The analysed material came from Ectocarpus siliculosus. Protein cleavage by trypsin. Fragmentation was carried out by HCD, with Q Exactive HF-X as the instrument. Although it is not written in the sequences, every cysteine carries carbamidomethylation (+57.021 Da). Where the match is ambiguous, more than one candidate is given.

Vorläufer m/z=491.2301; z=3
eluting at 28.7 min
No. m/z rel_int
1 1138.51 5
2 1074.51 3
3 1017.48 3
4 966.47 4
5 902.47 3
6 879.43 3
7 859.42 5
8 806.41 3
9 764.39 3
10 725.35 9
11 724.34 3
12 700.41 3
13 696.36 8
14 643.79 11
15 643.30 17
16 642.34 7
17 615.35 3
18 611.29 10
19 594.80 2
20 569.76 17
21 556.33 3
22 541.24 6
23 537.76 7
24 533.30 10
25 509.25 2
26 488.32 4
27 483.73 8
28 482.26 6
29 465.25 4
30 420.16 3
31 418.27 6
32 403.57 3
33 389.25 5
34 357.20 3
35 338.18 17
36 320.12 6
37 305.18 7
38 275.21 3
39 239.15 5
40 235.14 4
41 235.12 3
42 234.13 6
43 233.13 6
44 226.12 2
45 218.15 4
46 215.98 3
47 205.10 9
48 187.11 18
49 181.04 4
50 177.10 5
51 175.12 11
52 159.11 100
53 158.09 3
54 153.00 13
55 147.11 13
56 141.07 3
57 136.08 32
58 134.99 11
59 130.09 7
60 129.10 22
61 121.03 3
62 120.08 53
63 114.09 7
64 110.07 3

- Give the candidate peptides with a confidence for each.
  * SVFGDSDEM(ox)VNKK [0.99]

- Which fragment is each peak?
  a2: 159.11
F immonium: 120.08
y1-H2O: 129.10
b2: 187.11
y10(2+): 569.76
y1: 147.11
int(FG): 205.10
y8(2+): 483.73
y10-CH4SO(2+): 537.76
y1-NH3: 130.09
int(FGD): 320.12
y9(2+): 541.24
y3: 389.25
y10: 1138.51
int(FG-CO): 177.10
y8: 966.47
y4: 488.32
y6: 764.39
y7: 879.43
y8-CH4SO: 902.47
y2: 275.21
y9-CH4SO: 1017.48
y10-CH4SO: 1074.51
y9-CH4SO(2+): 509.25